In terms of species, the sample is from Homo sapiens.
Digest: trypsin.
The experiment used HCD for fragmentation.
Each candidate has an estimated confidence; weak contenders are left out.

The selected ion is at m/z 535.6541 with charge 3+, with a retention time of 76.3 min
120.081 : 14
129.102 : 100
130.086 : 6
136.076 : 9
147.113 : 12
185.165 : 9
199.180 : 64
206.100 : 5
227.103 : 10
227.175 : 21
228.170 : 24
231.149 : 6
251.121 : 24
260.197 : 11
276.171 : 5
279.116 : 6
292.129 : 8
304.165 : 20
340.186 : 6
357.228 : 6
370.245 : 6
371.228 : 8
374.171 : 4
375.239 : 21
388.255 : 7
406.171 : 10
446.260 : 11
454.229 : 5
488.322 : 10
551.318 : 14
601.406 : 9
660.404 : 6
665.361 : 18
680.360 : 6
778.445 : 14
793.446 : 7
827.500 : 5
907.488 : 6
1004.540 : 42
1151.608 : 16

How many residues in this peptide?
13 residues in total.

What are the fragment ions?
y1 +K = 147.113; y2 +L = 260.197; y3 +Q = 388.255; y4 +Y = 551.318; y5 +N = 665.361; y6 +L = 778.445; y7 +E = 907.488; y8 +P = 1004.540; y9 +F = 1151.608; b2 +LL = 227.175; b5 +VKF = 601.406; b7 +PE = 827.500; y1-H2O = 129.102; y1-NH3 = 130.086; y3-H2O = 370.245; y3-NH3 = 371.228; a2 = 199.180; PE internal = 227.103; VK internal = 228.170; KF internal = 276.171; YQ internal = 292.129; PEL internal = 340.186; FPE internal = 374.171; VKF internal = 375.239; NYQ internal = 406.171; PELN internal = 454.229; LVKF internal = 488.322; immonium F = 120.081; immonium Y = 136.076

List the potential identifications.
LLVKFPELNYQLK
Confidence: 0.99
Also possible: none close

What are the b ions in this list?
b2, b5 and b7.

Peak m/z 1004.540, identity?
The peak at m/z 1004.540 is the ion y8, which here means the last 8 residues (PELNYQLK), charge 1+.

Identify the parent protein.
Signal transducer and activator of transcription 3 (STAT3, P40763), residues 351 to 363.